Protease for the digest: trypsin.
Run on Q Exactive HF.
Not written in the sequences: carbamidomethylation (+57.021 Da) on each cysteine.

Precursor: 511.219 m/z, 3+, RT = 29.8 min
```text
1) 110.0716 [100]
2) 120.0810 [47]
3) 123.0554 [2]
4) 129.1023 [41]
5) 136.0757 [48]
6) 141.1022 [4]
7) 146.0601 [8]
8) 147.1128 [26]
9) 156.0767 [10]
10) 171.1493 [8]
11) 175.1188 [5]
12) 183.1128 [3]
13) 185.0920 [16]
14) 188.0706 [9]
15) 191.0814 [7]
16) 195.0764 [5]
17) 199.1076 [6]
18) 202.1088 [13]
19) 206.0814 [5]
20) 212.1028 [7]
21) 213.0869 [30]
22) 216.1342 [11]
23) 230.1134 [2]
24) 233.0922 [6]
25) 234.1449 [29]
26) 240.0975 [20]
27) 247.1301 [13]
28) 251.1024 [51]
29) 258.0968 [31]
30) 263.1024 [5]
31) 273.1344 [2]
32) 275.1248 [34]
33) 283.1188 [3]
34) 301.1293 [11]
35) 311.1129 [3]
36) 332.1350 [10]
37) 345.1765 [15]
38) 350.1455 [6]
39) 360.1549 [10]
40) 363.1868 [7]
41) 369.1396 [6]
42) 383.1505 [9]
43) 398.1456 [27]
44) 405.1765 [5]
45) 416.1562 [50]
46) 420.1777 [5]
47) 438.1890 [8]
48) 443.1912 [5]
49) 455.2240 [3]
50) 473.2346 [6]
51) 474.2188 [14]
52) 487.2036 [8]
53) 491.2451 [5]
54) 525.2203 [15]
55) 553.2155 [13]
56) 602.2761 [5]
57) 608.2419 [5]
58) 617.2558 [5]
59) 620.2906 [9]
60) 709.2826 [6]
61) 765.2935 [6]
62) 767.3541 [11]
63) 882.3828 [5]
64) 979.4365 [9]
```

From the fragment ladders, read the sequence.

Precursor m/z = 511.219, charge = 3+, neutral mass = 1530.635 Da.

y series | from C-terminus | start H2O + H+ (19.018):
y1 147.1128: +128.0950 = K
y2 234.1449: +87.0321 = S
y3 363.1868: +129.0419 = E
y4 491.2451: +128.0583 = Q
y5 620.2906: +129.0455 = E
y6 767.3541: +147.0635 = F
y7 882.3828: +115.0287 = D
y8 979.4365: +97.0537 = P
Last y -> MH+ (whole peptide): 552.21 = a stretch that the mass alone does not identify

The b series is read from the N-terminus and starts from a proton (1.007):
b(n) 416.1562: +415.1489 = a stretch that the mass alone does not identify
b(n) 553.2155: +137.0593 = H
b(n) 765.2935: +212.0780 = a gap that fits D + P (order open)

These steps get as far as <gap 415.1489>HPDFEQESK, leaving the gaps open.

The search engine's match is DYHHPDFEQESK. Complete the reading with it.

- DYH: calculated 415.149, observed 415.1489
Calculated mass 1530.638 Da; observed 1530.635 Da.

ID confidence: very strong, 99%
Fragment annotation: 110.07 = imm H, 120.08 = imm F, 129.10 = y1-H2O, 136.08 = imm Y, 147.11 = y1, 185.09 = internal-PD-CO, 213.09 = internal-PD, 216.13 = y2-H2O, 234.14 = y2, 247.13 = internal-HH-CO, 251.10 = a2, 263.10 = internal-DF, 273.13 = internal-YH-CO, 275.12 = internal-HH, 301.13 = internal-YH, 345.18 = y3-H2O, 350.15 = internal-HPD, 360.15 = internal-PDF, 363.19 = y3, 383.15 = b6 2+, 398.15 = b3-H2O, 405.18 = internal-FEQ, 416.16 = b3, 438.19 = internal-YHH, 473.23 = y4-H2O, 474.22 = y4-NH3, 487.20 = internal-HHPD, 491.25 = y4, 525.22 = a4, 553.22 = b4, 602.28 = y5-H2O, 617.26 = internal-PDFEQ, 620.29 = y5, 765.29 = b6, 767.35 = y6, 882.38 = y7, 979.44 = y8